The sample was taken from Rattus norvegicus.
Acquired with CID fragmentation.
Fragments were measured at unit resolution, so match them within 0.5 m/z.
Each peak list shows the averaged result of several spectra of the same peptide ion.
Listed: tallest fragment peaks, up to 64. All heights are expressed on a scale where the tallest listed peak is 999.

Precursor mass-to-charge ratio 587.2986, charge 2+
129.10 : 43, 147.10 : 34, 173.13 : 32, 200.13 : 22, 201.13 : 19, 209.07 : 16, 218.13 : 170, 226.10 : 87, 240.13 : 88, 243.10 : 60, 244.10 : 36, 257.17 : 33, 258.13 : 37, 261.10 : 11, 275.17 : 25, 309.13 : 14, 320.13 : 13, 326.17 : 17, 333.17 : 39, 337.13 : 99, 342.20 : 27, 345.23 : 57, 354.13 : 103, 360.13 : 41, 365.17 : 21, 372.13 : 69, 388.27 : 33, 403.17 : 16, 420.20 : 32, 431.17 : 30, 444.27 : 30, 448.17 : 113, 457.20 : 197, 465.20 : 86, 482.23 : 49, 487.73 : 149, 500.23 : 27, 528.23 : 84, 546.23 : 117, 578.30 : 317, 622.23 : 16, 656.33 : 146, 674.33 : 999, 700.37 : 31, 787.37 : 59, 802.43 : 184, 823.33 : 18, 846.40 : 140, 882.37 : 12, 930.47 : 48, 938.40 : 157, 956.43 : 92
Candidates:
- ENQKPPFDAK | high, 99%
Molecular formula: C52H80N14O17 | Share of listed intensity explained: 60% | Cleavages seen: 6 of 9 | Source protein: NADPH--cytochrome P450 reductase (Por, P00388) | Taxon: Rattus norvegicus
What each peak is: 147.10 -> y1 +K | 218.13 -> y2 +A | 333.17 -> y3 +D | 674.33 -> y6 +PPF | 802.43 -> y7 +K | 930.47 -> y8 +Q | 244.10 -> b2 +EN | 372.13 -> b3 +Q | 500.23 -> b4 +K | 956.43 -> b8 | 129.10 -> y1-H2O | 200.13 -> y2-H2O | 656.33 -> y6-H2O | 226.10 -> b2-H2O | 354.13 -> b3-H2O | 482.23 -> b4-H2O | 938.40 -> b8-H2O | 578.30 -> prec-H2O^2